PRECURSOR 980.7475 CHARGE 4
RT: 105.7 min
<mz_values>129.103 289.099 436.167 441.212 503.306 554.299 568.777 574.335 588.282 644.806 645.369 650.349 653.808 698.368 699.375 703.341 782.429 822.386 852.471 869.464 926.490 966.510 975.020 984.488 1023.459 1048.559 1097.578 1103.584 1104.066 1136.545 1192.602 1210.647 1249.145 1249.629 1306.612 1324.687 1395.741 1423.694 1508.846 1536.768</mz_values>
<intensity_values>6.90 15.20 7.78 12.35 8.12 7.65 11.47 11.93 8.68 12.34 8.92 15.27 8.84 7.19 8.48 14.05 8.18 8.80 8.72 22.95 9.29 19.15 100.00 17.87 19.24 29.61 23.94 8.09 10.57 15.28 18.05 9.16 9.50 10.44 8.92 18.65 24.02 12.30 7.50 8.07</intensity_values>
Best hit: KEMAQYASNITSVLC(cam)QFPSQQIANILDSHAATLNR
Confidence: 99%
Lower-ranked matches: none found
Calculated mass: 3918.9357 Da
Precursor mass error: +6.4 ppm
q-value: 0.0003
Source protein: Acetyl-CoA carboxylase 1 (ACACA, Q13085)
Residues: 920-954
Organism: Homo sapiens
Measured neutral mass: 3918.961 Da
Interpreted peaks:
- int. C(cam)Q, 289.099
- int. C(cam)QF, 436.167
- int. PSQQ, 441.212
- int. PSQQI, 554.299
- b10 2+, 568.777
- y5, 574.335
- b5, 588.282
- y6, 645.369
- y18 3+, 650.349
- b12-H2O 2+, 653.808
- y13 2+, 698.368
- y19 3+, 699.375
- b13-H2O 2+, 703.341
- y7, 782.429
- b7, 822.386
- y8, 869.464
- y17 2+, 926.490
- y26 3+, 966.510
- y18 2+, 975.020
- y9, 984.488
- b9, 1023.459
- y19 2+, 1048.559
- y10, 1097.578
- y20-H2O 2+, 1103.584
- y20-NH3 2+, 1104.066
- b10, 1136.545
- y21 2+, 1192.602
- y11, 1210.647
- y22 2+, 1249.145
- b12-H2O, 1306.612
- y12, 1324.687
- y13, 1395.741
- b13, 1423.694
- y14, 1508.846
- b14, 1536.768

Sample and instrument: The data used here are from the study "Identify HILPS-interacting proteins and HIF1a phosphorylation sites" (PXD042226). The sample material stems from Homo sapiens. The sample: material: RNA pull-down eluate; treatment: bait: biotinylated antisense HILPS RNA (control). Digestion of the proteins employed trypsin. Setup: Q Exactive, HCD.